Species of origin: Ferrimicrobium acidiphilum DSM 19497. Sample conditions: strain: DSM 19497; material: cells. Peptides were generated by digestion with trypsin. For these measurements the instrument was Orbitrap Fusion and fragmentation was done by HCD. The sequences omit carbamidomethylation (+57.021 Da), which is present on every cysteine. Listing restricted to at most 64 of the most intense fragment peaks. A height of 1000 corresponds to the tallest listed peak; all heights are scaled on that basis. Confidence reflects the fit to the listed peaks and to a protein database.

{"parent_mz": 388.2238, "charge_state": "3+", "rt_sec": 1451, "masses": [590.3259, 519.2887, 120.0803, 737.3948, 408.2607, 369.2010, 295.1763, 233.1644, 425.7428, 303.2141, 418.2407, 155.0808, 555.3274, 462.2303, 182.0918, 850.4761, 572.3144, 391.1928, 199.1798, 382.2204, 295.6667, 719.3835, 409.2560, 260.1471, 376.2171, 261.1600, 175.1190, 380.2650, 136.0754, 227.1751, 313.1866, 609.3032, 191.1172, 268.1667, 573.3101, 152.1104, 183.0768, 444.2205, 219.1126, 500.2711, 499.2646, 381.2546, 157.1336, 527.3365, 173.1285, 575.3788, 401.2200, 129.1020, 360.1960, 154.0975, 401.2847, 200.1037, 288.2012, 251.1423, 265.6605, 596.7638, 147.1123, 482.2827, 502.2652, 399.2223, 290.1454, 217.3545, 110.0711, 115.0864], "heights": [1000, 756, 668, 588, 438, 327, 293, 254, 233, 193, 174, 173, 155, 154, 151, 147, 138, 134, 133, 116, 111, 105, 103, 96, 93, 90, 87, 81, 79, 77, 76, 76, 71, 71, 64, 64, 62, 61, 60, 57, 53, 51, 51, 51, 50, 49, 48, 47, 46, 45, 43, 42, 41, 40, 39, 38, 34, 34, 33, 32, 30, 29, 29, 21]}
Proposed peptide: QAILFATDRK
Confidence: 99%
Mods: none; Molecular formula: C52H87N15O15; Calculated mass: 1161.6506 Da; Error: -0.9 ppm; Bond coverage: 8 of 9; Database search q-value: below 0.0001; Protein match: Heme-binding protein A (hbpA, A0A0D8FTQ9); Measured neutral mass: 1161.650 Da
Assignments: 147.1123 (y1+); 303.2141 (y2+); 152.1104 (y2++); 418.2407 (y3+); 519.2887 (y4+); 260.1471 (y4++); 590.3259 (y5+); 295.6667 (y5++); 737.3948 (y6+); 369.2010 (y6++); 850.4761 (y7+); 425.7428 (y7++); 482.2827 (y8++); 200.1037 (b2+); 313.1866 (b3+); 129.1020 (y1-H2O+); 502.2652 (y4-NH3+); 251.1423 (y4-H2O++); 572.3144 (y5-H2O+); 719.3835 (y6-H2O+); 360.1960 (y6-H2O++); 182.0918 (b2-H2O+); 183.0768 (b2-NH3+); 295.1763 (b3-H2O+); 408.2607 (b4-H2O+); 555.3274 (b5-H2O+); 500.2711 (b9-NH3++); 382.2204 (prec-H2O+++); 191.1172 (int FA-CO); 199.1798 (int IL-CO); 219.1126 (int FA); 227.1751 (int IL); 233.1644 (int LF-CO); 261.1600 (int LF); 444.2205 (int ATDR); 120.0803 (F immonium)